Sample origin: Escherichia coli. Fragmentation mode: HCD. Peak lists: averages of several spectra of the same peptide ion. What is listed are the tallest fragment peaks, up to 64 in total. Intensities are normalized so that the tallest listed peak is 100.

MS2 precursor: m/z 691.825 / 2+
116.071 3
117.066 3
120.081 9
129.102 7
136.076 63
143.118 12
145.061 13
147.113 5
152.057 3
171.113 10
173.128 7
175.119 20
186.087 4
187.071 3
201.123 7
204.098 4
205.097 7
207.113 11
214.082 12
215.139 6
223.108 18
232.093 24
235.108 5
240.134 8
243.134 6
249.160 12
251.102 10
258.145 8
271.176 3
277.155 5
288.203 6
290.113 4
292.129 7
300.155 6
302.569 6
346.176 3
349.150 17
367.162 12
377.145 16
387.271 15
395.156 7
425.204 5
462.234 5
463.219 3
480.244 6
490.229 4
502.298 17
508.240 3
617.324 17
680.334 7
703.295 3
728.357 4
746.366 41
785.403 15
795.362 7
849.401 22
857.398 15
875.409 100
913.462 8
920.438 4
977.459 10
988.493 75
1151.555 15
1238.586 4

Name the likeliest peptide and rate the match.
SGSYLEEDDVIR, probability 0.99

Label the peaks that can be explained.
a2 117.066 | Imm-Y 136.076 | b2 145.061 | y1 175.119 | a3 204.098 | b3-H2O 214.082 | int(LE-CO) 215.139 | int(SY-CO) 223.108 | b3 232.093 | int(LE) 243.134 | int(YL-CO) 249.160 | int(SY) 251.102 | y2-NH3 271.176 | int(YL) 277.155 | y2 288.203 | a4 367.162 | b4-H2O 377.145 | y3 387.271 | b4 395.156 | a5 480.244 | b5-H2O 490.229 | y4 502.298 | b5 508.240 | y5 617.324 | y6-H2O 728.357 | y6 746.366 | y7-H2O 857.398 | y7 875.409 | y8 988.493 | y9 1151.555 | y10 1238.586

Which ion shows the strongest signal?
The peak at m/z 875.409 is y7: the last 7 residues (EEDDVIR), charge 1+.

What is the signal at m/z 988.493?
The peak at m/z 988.493 comes from y8, that is, the last 8 residues (LEEDDVIR), charge 1+.

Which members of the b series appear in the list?
b2, b3, b4 and b5.

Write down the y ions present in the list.
y1, y2, y3, y4, y5, y6, y7, y8, y9 and y10.